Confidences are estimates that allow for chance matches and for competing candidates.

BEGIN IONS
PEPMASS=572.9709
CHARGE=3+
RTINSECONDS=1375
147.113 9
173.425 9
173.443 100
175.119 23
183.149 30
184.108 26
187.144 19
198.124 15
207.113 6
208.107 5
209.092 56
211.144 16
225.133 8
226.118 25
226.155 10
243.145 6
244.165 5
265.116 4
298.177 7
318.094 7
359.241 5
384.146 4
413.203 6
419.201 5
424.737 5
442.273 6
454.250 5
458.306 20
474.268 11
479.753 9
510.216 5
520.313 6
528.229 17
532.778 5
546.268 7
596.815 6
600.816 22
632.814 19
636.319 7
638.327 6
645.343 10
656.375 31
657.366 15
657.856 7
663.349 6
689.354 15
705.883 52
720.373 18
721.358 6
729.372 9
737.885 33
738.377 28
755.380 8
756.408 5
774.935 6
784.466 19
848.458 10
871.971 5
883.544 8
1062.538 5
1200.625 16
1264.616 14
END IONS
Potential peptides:
* NKPLSDDVKM[Oxidation]DVLAR - 99%
Formula: C72H125N21O25S | Calculated mass: 1715.8876 Da | Precursor error: +1.9 ppm | Matched intensity: 46% | Bonds covered: 9 of 14 | Source protein: ATP-dependent zinc metalloprotease FtsH (ftsH2, Q181G0) | Position in protein: 356-370 | Organism: Clostridioides difficile | Stretches of unproven order: N1-K2, S5-D7, M10-D11, L13-A14
Peaks accounted for: 175.119 y1; 225.133 b2-18; 226.118 b2-17; 243.145 b2; 298.177 internal PLS; 318.094 internal SDD; 359.241 y3; 413.203 internal PLSD; 424.737 y7^2+; 442.273 y8-64^2+; 458.306 y4; 474.268 y8^2+; 528.229 internal PLSDD; 600.816 y11-64^2+; 632.814 y11^2+; 656.375 y6-64; 689.354 y12^2+; 705.883 y13-64^2+; 720.373 y6; 729.372 y13-17^2+; 737.885 y13^2+; 784.466 y7-64; 848.458 y7; 1200.625 y11-64; 1264.616 y11

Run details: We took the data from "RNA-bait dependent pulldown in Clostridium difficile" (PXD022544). The sample comes from Clostridioides difficile 630. Conditions of this sample: strain: 630; material: cell lysate; extract: RNA-bait pull-down eluate (streptavidin beads). The protein sample was treated with trypsin for digestion. The fragmentation method was HCD, and the measurements were made on Orbitrap Fusion.